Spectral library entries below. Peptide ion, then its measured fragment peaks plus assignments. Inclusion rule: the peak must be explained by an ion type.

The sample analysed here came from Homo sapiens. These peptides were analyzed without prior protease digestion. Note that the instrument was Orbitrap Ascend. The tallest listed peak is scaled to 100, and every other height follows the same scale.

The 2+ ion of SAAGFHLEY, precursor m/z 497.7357
[110.07, 7.5][imm H] [120.08, 9.1][imm F] [131.08, 81.8][a2] [136.08, 20.3][imm Y]
[143.08, 2.7][int. AA] [159.08, 20.9][b2] [182.08, 15.0][y1] [212.10, 2.1][b3-H2O]
[223.16, 2.5][int. HL-CO] [230.11, 3.4][b3] [251.15, 6.9][int. HL] [285.13, 2.9][int. FH]
[293.11, 5.0][y2-H2O] [342.16, 12.9][int. GFH] [380.19, 3.5][int. HLE] [398.22, 2.3][int. FHL]
[413.19, 22.0][int. AGFH] [418.70, 3.6][y7^2] [455.24, 10.2][int. GFHL] [561.27, 15.9][y4]
[571.27, 3.7][b6] [684.35, 3.3][b7] [708.34, 6.7][y5] [747.34, 3.6][y6-H2O]
[765.36, 32.9][y6] [813.39, 20.3][b8] [818.38, 4.3][y7-H2O] [836.39, 100.0][y7]
[907.43, 4.1][y8]
Estimated confidence: 0.99

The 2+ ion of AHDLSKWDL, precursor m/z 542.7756
[110.07, 7.3][imm H] [132.10, 9.1][y1] [159.09, 16.4][imm W] [181.11, 12.8][a2]
[209.10, 60.9][b2] [324.13, 14.2][b3] [630.33, 11.3][y5-H2O] [652.34, 8.8][b6]
[761.42, 6.3][y6] [876.45, 44.5][y7] [953.45, 34.8][b8] [1013.50, 52.4][y8]
[1084.54, 100.0][precursor]
Estimated confidence: 0.99

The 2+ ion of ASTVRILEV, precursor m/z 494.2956
[118.09, 15.4][y1] [131.08, 8.6][a2] [229.12, 53.6][y2-H2O] [515.29, 20.0][b5]
[611.39, 9.0][y5-H2O] [628.38, 16.5][b6] [629.40, 25.5][y5] [728.47, 34.7][y6]
[829.51, 77.7][y7] [842.51, 9.7][a8] [870.51, 100.0][b8] [916.54, 19.5][y8]
Estimated confidence: 0.99